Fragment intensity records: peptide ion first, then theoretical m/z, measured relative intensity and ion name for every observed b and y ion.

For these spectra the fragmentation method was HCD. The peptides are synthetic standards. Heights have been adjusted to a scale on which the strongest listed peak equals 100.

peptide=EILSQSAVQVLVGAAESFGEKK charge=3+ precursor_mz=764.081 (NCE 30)
147.113; 19 (y(1))
243.134; 37 (b(2))
356.218; 17 (b(3))
461.272; 12 (y(4))
695.372; 19 (y(6))
731.899; 22 (y(14)(2+))
781.433; 37 (y(15)(2+))
816.951; 23 (y(16)(2+))
860.467; 85 (y(17)(2+))
895.452; 22 (y(8))
924.497; 42 (y(18)(2+))
966.489; 15 (y(9))
968.013; 100 (y(19)(2+))
1023.511; 78 (y(10))
1024.555; 91 (y(20)(2+))
1122.579; 37 (y(11))
1235.663; 42 (y(12))
1334.731; 21 (y(13))
1462.790; 13 (y(14))

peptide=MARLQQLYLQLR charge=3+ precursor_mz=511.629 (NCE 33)
175.119; 9 (y(1))
203.085; 2 (b(2))
208.634; 1 (y(3)(2+))
265.176; 2 (y(4)(2+))
288.203; 7 (y(2))
300.668; 8 (b(5)(2+))
346.708; 2 (y(5)(2+))
359.186; 5 (b(3))
364.697; 15 (b(6)(2+))
403.250; 1 (y(6)(2+))
416.262; 29 (y(3))
421.239; 3 (b(7)(2+))
472.270; 4 (b(4))
502.771; 1 (b(8)(2+))
529.346; 67 (y(4))
600.329; 30 (b(5))
665.901; 8 (y(10)(2+))
692.409; 100 (y(5))
701.420; 28 (y(11)(2+))
728.387; 45 (b(6))
805.493; 23 (y(6))
841.471; 16 (b(7))
933.552; 5 (y(7))
1004.535; 4 (b(8))
1061.610; 1 (y(8))
1117.619; 1 (b(9))
1174.694; 1 (y(9))

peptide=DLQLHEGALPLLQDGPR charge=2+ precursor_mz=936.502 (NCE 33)
175.119; 5 (y(1))
229.118; 18 (b(2))
272.172; 3 (y(2))
329.193; 100 (y(3))
357.177; 49 (b(3))
444.220; 6 (y(4))
470.261; 13 (b(4))
572.279; 8 (y(5))
607.320; 26 (b(5))
685.363; 7 (y(6))
701.875; 33 (y(13)(2+))
736.362; 28 (b(6))
758.418; 8 (y(14)(2+))
793.384; 10 (b(7))
798.447; 3 (y(7))
822.447; 4 (y(15)(2+))
864.421; 26 (b(8))
878.989; 5 (y(16)(2+))
895.500; 83 (y(8))
977.505; 21 (b(9))
1008.584; 21 (y(9))
1074.558; 6 (b(10))
1079.621; 13 (y(10))
1136.642; 75 (y(11))
1187.642; 3 (b(11))
1265.685; 56 (y(12))
1300.726; 1 (b(12))
1402.744; 29 (y(13))
1428.785; 1 (b(13))
1515.828; 6 (y(14))
1543.812; 4 (b(14))

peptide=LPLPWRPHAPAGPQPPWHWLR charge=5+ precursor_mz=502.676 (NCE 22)
175.119; 1 (y(1))
211.144; 11 (b(2))
288.203; 1 (y(2))
306.174; 1 (y(4)(2+))
324.228; 2 (b(3))
331.180; 5 (y(7)(3+))
333.196; 1 (b(8)(3+))
356.875; 3 (b(9)(3+))
389.226; 1 (b(10)(3+))
399.214; 1 (y(5)(2+))
406.217; 16 (y(9)(3+))
412.905; 4 (b(11)(3+))
425.224; 4 (y(10)(3+))
431.912; 4 (b(12)(3+))
447.740; 7 (y(6)(2+))
464.263; 2 (b(13)(3+))
474.282; 2 (y(3))
481.254; 21 (y(12)(3+))
496.267; 100 (y(7)(2+))
504.933; 2 (y(13)(3+))
506.949; 12 (b(14)(3+))
534.809; 15 (b(9)(2+))
560.296; 1 (y(8)(2+))
583.335; 1 (b(10)(2+))
608.822; 3 (y(9)(2+))
611.341; 2 (y(4))
618.854; 6 (b(11)(2+))
637.333; 6 (y(10)(2+))
647.364; 42 (b(12)(2+))
672.852; 2 (y(11)(2+))
695.891; 2 (b(13)(2+))
697.031; 1 (y(17)(3+))
721.378; 8 (y(12)(2+))
729.382; 23 (y(18)(3+))
759.920; 4 (b(14)(2+))
797.421; 1 (y(5))
894.473; 2 (y(6))
991.526; 2 (y(7))
1068.610; 1 (b(9))

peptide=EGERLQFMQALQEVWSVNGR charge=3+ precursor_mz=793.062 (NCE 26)
175.119; 2 (y(1))
187.071; 1 (b(2))
232.140; 6 (y(2))
346.183; 18 (y(3))
357.182; 7 (b(6)(2+))
359.685; 3 (y(6)(2+))
409.219; 2 (y(7)(2+))
430.717; 2 (b(7)(2+))
445.252; 17 (y(4))
472.215; 1 (b(4))
473.741; 1 (y(8)(2+))
496.237; 5 (b(8)(2+))
532.284; 53 (y(5))
537.770; 6 (y(9)(2+))
560.266; 25 (b(9)(2+))
585.299; 3 (b(5))
594.312; 4 (y(10)(2+))
595.785; 57 (b(10)(2+))
629.831; 3 (y(11)(2+))
652.327; 16 (b(11)(2+))
693.860; 2 (y(12)(2+))
713.358; 11 (b(6))
716.356; 15 (b(12)(2+))
718.363; 100 (y(6))
780.877; 50 (b(13)(2+))
817.432; 38 (y(7))
830.412; 8 (b(14)(2+))
860.426; 12 (b(7))
923.451; 6 (b(15)(2+))
946.474; 35 (y(8))
966.967; 3 (b(16)(2+))
991.467; 13 (b(8))
1074.533; 36 (y(9))
1096.057; 1 (y(18)(2+))
1119.525; 12 (b(9))
1187.617; 8 (y(10))
1190.562; 19 (b(10))
1258.654; 4 (y(11))
1303.646; 17 (b(11))
1386.712; 2 (y(12))
1431.705; 3 (b(12))
1560.748; 2 (b(13))
1659.816; 2 (b(14))

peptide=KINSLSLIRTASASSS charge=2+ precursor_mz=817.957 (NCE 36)
106.050; 8 (y(1))
193.082; 28 (y(2))
242.186; 33 (b(2))
280.114; 8 (y(3))
356.229; 17 (b(3))
438.183; 2 (y(5))
443.261; 9 (b(4))
556.345; 14 (b(5))
563.851; 4 (b(10)(2+))
599.369; 5 (b(11)(2+))
610.268; 2 (y(7))
642.885; 11 (b(12)(2+))
643.377; 13 (b(6))
678.404; 15 (b(13)(2+))
721.920; 10 (b(14)(2+))
756.461; 12 (b(7))
765.436; 7 (b(15)(2+))
766.369; 34 (y(8))
879.453; 28 (y(9))
992.537; 28 (y(10))
1025.647; 2 (b(9))
1079.569; 100 (y(11))
1192.653; 29 (y(12))
1279.685; 31 (y(13))
1355.801; 2 (b(13))
1393.728; 61 (y(14))
1506.812; 9 (y(15))